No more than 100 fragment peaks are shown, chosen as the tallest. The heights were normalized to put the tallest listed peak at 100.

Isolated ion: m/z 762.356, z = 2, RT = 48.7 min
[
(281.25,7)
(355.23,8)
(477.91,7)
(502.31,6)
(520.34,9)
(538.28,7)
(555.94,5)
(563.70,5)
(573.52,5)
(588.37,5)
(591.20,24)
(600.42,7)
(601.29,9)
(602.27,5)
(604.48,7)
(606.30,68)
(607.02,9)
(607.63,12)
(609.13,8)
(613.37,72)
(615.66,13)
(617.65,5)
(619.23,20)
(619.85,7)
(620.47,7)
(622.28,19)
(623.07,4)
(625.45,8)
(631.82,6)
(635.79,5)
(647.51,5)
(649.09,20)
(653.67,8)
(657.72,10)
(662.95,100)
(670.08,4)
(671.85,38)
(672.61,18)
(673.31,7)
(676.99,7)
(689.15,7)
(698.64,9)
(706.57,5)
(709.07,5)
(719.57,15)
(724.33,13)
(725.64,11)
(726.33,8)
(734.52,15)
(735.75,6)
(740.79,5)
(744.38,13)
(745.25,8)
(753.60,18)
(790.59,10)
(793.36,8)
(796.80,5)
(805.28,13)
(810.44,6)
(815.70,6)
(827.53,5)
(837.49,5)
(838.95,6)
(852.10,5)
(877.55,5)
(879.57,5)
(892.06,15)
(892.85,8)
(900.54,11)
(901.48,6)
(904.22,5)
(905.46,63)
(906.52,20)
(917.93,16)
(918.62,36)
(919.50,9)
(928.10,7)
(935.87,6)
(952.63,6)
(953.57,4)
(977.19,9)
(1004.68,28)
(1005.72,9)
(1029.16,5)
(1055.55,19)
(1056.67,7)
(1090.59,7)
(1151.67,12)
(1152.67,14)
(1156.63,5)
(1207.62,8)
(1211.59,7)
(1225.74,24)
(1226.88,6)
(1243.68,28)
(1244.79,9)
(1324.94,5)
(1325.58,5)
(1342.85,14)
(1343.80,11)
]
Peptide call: GDAEFVDAIHTSVY
Estimated confidence: very strong
Next best: none
Modifications: none; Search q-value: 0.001; Source protein: Vitellogenin-1 (Yp1, P02843); Protein positions: 301-314; Species: Drosophila melanogaster; Termini: one end was not made by the enzyme; Order not fixed by the main ion series: G1-E4
Peak identities: y2 at 281.25; b4-H2O at 355.23; b5-H2O at 502.31; b5 at 520.34; y5-H2O at 588.37; b6-H2O at 601.29; y5 at 606.30; b6 at 619.23; b13-H2O^2 at 662.95; b13^2 at 671.85; y6 at 719.57; b7 at 734.52; precursor-H2O^2 at 753.60; y7 at 790.59; b8 at 805.28; b9-H2O at 900.54; b9-H2O+i at 901.48; y8 at 905.46; y8+i at 906.52; b9 at 918.62; b9+i at 919.50; y9 at 1004.68; y9+i at 1005.72; b10 at 1055.55; b10+i at 1056.67; y10 at 1151.67; b11 at 1156.63; b12-H2O at 1225.74; b12-H2O+i at 1226.88; b12 at 1243.68; b12+i at 1244.79; b13 at 1342.85; b13+i at 1343.80

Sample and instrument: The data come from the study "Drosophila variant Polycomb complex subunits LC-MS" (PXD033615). The sample under study is from Drosophila melanogaster. Sample details: material: embryo nuclear extract; time: 12 to 24 h embryos; treatment: bait Jarid2; genotype: BioTAP-tagged transgenic line; method: BioTAP-XL affinity purification. Enzyme: trypsin. Fragmentation | CID. Fragment tolerance: 0.5 m/z.